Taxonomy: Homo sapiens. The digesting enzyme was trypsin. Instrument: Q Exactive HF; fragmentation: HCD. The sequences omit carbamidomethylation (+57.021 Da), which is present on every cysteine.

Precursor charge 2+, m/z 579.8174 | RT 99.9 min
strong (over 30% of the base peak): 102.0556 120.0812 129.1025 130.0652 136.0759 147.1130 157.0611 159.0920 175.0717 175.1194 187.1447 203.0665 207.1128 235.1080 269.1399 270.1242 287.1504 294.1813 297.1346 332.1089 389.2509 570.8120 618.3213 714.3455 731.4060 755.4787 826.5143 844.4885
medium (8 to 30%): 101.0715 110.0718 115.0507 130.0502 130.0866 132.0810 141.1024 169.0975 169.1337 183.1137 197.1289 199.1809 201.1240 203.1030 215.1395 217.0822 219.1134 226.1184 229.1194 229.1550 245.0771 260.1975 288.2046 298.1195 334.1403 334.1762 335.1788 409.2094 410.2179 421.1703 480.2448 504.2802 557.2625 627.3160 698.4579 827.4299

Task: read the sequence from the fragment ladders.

The precursor m/z of 579.8174 at charge 2+ translates to a neutral mass of 1157.620 Da.

From the C-terminus, the y series, with water plus one proton (19.018) as its origin:
y1 175.1194: +156.1016 = R
y2 288.2046: +113.0852 = L/I
y3 389.2509: +101.0463 = T
y4 504.2802: +115.0293 = D
y5 618.3213: +114.0411 = N
y6 731.4060: +113.0847 = L/I
y7 844.4885: +113.0825 = L/I
From: last y ion; to: whole peptide (MH+); difference: 314.14 = a gap that may be Q + W (this step gives no order)

Sequence with mass gaps: {314.14}LLNDTLR. Leu and Ile weigh the same, so both are written L.

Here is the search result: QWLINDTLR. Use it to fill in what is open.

QW accounts for the 314.14 gap (calc. 314.138).
The whole peptide comes to 1157.619 Da, against 1157.620 measured.

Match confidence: 99%
Ion assignments:
y6 731.4060
y5 618.3213
y7 844.4885
b2-H2O 297.1346
y1 175.1194
y3 389.2509
parent-H2O 2+ 570.8120
a2 287.1504
imm. W 159.0920
b3-H2O 410.2179
b2-NH3 298.1195
a1 101.0715
y4 504.2802
y2 288.2046